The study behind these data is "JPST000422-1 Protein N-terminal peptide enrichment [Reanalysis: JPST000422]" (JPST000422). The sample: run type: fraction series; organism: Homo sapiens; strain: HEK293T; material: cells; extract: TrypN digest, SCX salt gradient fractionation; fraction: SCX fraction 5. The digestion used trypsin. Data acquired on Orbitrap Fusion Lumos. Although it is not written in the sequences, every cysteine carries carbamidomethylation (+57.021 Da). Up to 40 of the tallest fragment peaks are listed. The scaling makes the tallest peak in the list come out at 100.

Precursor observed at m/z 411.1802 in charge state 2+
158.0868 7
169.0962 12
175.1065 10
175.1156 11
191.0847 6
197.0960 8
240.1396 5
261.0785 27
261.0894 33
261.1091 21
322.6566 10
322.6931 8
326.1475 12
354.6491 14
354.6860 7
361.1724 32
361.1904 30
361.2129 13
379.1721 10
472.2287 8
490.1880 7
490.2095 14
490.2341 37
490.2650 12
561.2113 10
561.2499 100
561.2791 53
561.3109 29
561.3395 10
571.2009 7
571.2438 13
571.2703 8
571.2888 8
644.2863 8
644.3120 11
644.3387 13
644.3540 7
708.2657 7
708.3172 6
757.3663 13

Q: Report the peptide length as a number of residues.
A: Residue count: 7.

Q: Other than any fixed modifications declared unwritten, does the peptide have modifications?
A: Yes. The peptide carries the following: acetylation on the N-terminus and oxidation on M2.

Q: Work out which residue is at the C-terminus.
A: R = arginine.

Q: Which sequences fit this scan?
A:
  [+42.0106]-AM[+15.9949]AEGER 99%

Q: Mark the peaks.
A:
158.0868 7 y1-NH3
169.0962 12 unknown
175.1065 10 unknown
175.1156 11 y1
191.0847 6 unknown
197.0960 8 unknown
240.1396 5 unknown
261.0785 27 unknown
261.0894 33 b2
261.1091 21 unknown
322.6566 10 y6-CH4SO(2+)
322.6931 8 unknown
326.1475 12 unknown
354.6491 14 y6(2+)
354.6860 7 unknown
361.1724 32 unknown
361.1904 30 y3
361.2129 13 unknown
379.1721 10 parent-CH4SO(2+)
472.2287 8 y4-H2O
490.1880 7 unknown
490.2095 14 unknown
490.2341 37 y4
490.2650 12 unknown
561.2113 10 unknown
561.2499 100 y5
561.2791 53 unknown
561.3109 29 unknown
561.3395 10 unknown
571.2009 7 unknown
571.2438 13 unknown
571.2703 8 unknown
571.2888 8 unknown
644.2863 8 unknown
644.3120 11 unknown
644.3387 13 unknown
644.3540 7 unknown
708.2657 7 unknown
708.3172 6 y6
757.3663 13 unknown

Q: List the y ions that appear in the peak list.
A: y1, y3, y4, y5 and y6.

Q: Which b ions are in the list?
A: b2.

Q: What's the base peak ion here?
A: m/z 561.2499 is y5: the last 5 residues (AEGER), charge 1+.